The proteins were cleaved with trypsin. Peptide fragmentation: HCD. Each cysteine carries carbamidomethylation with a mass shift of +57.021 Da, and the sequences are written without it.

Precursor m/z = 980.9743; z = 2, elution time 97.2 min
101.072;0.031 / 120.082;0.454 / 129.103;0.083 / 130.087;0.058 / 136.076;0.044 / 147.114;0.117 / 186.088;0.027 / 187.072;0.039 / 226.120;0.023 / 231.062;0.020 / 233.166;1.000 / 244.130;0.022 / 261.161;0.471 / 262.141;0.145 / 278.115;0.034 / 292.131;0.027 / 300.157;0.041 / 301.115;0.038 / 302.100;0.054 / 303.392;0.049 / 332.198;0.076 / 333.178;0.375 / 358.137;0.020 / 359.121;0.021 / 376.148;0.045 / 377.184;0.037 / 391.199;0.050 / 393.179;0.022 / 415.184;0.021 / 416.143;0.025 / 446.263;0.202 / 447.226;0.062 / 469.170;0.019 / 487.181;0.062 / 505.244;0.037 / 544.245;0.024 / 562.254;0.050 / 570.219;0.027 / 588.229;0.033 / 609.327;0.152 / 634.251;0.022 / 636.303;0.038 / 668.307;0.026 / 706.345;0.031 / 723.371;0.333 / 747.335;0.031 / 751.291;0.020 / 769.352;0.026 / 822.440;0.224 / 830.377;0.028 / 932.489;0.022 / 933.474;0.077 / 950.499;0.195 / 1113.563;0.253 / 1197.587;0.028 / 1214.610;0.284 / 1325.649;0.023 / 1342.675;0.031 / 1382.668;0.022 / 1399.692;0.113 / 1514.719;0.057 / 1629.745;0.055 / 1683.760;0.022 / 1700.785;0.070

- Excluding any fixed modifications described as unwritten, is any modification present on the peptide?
  No modification to report.

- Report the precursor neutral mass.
  Computed: 1959.934 Da. Method: (m/z − 1.00728) × 2.

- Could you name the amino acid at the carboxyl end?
  It is lysine (K).

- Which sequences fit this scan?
  1) FIADDGQTYQVNYIADK | 0.99

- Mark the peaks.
  a2	233.166
b2	261.161
Imm-F	120.082
y3	333.178
y6	723.371
y10	1214.610
y9	1113.563
y7	822.440
y4	446.263
y8	950.499
y5	609.327
y2	262.141
y1	147.114
y12	1399.692
y1-H2O	129.103
y8-NH3	933.474
b3	332.198
y15	1700.785
b4	447.226
y1-NH3	130.087
y13	1514.719
y14	1629.745
ADD internal	302.100
YQV internal	391.199
b5	562.254
Imm-Y	136.076
IAD internal	300.157
AD internal	187.072
DGQ internal	301.115
VNY internal	377.184
YQVN internal	505.244
NY internal	278.115
y6-NH3	706.345
b7	747.335
y11	1342.675
Imm-Q	101.072
b8-H2O	830.377
y10-NH3	1197.587
GQ internal	186.088
YQ internal	292.131
DDGQ internal	416.143
b5-H2O	544.245
y11-NH3	1325.649
y12-NH3	1382.668
QTY internal	393.179
y8-H2O	932.489
y2-H2O	244.130
y15-NH3	1683.760
IADD internal	415.184
ADDG internal	359.121
DD internal	231.062

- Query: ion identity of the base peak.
  At m/z 233.166: a2, corresponding to the first 2 residues (FI), charge 1+, minus CO.

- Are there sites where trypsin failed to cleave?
  None present.